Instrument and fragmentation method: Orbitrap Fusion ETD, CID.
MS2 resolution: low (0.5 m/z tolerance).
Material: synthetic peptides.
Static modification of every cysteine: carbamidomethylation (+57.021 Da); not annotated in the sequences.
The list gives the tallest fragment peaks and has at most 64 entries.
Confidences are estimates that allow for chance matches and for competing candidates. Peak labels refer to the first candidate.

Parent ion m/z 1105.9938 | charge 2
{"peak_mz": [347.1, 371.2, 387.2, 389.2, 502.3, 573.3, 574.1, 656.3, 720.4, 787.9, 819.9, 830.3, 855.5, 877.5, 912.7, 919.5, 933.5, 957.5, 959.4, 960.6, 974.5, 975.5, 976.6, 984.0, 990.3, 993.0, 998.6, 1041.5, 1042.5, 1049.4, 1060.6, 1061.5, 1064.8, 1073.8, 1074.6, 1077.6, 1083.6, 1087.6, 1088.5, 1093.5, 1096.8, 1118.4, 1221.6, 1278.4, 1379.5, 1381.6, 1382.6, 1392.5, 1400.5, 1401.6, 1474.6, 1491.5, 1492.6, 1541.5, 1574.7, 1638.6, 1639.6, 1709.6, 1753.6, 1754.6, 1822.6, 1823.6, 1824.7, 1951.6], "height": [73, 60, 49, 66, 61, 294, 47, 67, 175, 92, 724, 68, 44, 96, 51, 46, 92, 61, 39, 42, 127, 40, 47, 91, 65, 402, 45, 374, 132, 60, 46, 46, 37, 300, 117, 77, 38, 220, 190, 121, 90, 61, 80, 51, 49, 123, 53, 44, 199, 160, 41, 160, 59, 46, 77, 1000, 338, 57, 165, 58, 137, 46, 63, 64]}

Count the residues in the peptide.
Number of residues: 18.

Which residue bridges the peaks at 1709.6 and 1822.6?
The gap equals 113.0 and corresponds to leucine or isoleucine (L/I), which has a residue mass of 113.1.

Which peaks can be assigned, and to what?
- y3 +EIK, 389.2
- y4 +L, 502.3
- y5 +A, 573.3
- y6 +M(ox), 720.4
- y8 +NV, 933.5
- y9 +C, 1093.5
- y17^2, 1049.4
- b7, 877.5
- b9 +QI, 1118.4
- b10 +C, 1278.4
- b11 +N, 1392.5
- b12 +V, 1491.5
- b13 +M(ox), 1638.6
- b14 +A, 1709.6
- b15 +L, 1822.6
- y3-H2O, 371.2
- b12-NH3, 1474.6
- parent-H2O^2, 1096.8
- y5 13C, 574.1
- b12 13C, 1492.6
- b13 13C, 1639.6
- b15 13C, 1823.6

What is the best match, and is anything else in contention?
LCADPCCQICNVM(ox)ALEIK (probable, 95%)

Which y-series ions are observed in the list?
y3, y4, y5, y6, y8, y9 and y17.

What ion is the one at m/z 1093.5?
Peak at m/z 1093.5, assigned y9: the last 9 residues (CNVMALEIK), charge 1+.